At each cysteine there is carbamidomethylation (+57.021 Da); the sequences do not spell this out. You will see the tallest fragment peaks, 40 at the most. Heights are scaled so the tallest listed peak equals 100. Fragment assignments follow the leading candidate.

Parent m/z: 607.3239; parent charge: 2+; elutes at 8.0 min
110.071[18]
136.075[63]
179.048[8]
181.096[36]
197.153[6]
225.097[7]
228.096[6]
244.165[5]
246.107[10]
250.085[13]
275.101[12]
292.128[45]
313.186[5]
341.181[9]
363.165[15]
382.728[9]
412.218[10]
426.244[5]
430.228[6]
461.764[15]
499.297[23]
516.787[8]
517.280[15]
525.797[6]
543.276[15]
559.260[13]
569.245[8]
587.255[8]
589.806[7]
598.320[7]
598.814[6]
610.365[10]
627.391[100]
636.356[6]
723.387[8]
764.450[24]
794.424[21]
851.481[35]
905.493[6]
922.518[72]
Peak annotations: y5 627.391 | y6 +H 764.450 | y6^2 382.728 | y7 +S 851.481 | y7^2 426.244 | y8 +A 922.518 | y8^2 461.764 | y9^2 +Q 525.797 | b2 +YQ 292.128 | b3 +A 363.165 | b5 +SH 587.255 | y5-NH3 610.365 | y8-NH3 905.493 | y9-H2O^2 516.787 | y9-NH3^2 517.280 | b2-NH3 275.101 | b5-H2O 569.245 | a5 559.260 | prec-H2O^2 598.320 | prec-NH3^2 598.814 | SH internal 225.097 | Imm-H 110.071 | Imm-Y 136.075
Rank 1: YQASHPNLRK
ID confidence: high
Modified residues: none
Mass error: -2.6 ppm
Share of listed intensity explained: 72%
Taxon: Homo sapiens
Observed mass: 1212.633 Da
Stretches of unproven order: P6-K10

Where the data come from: The material is from Homo sapiens. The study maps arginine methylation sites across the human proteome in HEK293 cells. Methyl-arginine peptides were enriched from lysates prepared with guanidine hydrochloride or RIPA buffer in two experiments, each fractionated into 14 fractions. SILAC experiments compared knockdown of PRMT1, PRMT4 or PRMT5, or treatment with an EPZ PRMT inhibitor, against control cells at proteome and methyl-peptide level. Experimental condition: strain: HEK293; material: cells; extract: total proteome; method: SILAC labelling; fraction: 06. Proteins were subjected to digestion with trypsin. Fragment ions were generated by HCD.